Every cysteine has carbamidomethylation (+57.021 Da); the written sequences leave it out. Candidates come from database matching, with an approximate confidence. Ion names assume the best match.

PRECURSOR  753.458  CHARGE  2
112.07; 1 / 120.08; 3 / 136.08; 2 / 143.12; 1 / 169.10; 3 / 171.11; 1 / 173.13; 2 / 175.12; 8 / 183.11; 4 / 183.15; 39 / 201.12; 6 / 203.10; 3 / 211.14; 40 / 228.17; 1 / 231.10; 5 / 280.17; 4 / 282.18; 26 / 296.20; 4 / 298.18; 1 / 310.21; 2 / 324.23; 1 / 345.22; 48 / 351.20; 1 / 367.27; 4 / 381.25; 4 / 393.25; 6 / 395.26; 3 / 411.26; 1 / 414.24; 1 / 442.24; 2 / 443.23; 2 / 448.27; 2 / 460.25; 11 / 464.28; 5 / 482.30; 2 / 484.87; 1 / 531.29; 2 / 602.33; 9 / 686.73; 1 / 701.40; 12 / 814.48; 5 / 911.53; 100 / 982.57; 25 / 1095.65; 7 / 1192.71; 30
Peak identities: 175.12 (y1 +R) | 345.22 (y3 +GI) | 460.25 (y4 +N(deam)) | 531.29 (y5 +A) | 602.33 (y6 +A) | 701.40 (y7 +V) | 351.20 (y7++) | 814.48 (y8 +I) | 911.53 (y9 +P) | 982.57 (y10 +A) | 1095.65 (y11 +L) | 1192.71 (y12 +P) | 201.12 (b2 +LS) | 411.26 (b4 +LP) | 442.24 (y4-H2O) | 443.23 (y4-NH3) | 183.11 (b2-H2O) | 296.20 (b3-H2O) | 393.25 (b4-H2O) | 173.13 (a2) | 143.12 (internal VA-CO) | 169.10 (internal AP) | 171.11 (internal VA) | 183.15 (internal LP-CO) | 211.14 (internal LP) | 280.17 (internal SLP-H2O) | 282.18 (internal PLA) | 298.18 (internal SLP) | 310.21 (internal PIV) | 324.23 (internal LPL) | 381.25 (internal APIV) | 395.26 (internal LPLA)
Candidates, best first: {"LSLPLAPIVAAN(deam)GIR": "99%"}
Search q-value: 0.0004; Order not fixed by the main ion series: L1-S2, G13-I14

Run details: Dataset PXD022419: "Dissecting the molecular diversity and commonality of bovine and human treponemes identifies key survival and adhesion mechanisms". The sample: organism: Treponema pedis; material: cell pellet. The protein sample was treated with trypsin for digestion. The instrument was Q Exactive.